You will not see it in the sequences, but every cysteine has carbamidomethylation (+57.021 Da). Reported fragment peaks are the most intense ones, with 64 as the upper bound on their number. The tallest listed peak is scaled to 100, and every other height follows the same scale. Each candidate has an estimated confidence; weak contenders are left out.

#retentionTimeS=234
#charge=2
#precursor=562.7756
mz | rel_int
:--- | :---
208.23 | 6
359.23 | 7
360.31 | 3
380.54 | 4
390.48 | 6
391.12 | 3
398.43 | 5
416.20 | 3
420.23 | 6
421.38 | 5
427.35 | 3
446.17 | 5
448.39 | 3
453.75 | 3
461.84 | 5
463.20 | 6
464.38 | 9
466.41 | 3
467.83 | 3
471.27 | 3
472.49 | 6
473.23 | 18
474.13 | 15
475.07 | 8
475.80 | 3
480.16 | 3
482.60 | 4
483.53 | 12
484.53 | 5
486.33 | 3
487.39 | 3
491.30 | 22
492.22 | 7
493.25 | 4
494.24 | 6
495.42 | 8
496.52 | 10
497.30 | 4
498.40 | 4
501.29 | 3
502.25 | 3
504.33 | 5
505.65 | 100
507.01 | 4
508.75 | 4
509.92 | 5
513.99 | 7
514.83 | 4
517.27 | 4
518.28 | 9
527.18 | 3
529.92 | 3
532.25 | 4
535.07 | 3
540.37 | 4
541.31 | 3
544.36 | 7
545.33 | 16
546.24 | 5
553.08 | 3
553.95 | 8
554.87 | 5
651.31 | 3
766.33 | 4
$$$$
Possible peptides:
* DPQGRPDSPR	strong
Elemental formula: C45H73N17O17 | Mass error: -0.3 ppm | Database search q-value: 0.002 | Protein match: Metabotropic glycine receptor (GPR158, Q5T848) | Residues: 27-36 | Organism: Homo sapiens
Fragment assignments: 359.23 y3, 505.65 y9++, 651.31 b6

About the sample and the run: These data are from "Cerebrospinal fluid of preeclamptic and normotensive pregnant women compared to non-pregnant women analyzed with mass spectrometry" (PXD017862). Sample organism: Homo sapiens. Conditions of this sample: material: cerebrospinal fluid; clinical group: preeclampsia. For digestion, trypsin was used. For these measurements the instrument was Orbitrap Fusion Lumos. Fragment m/z values are accurate only to about 0.5.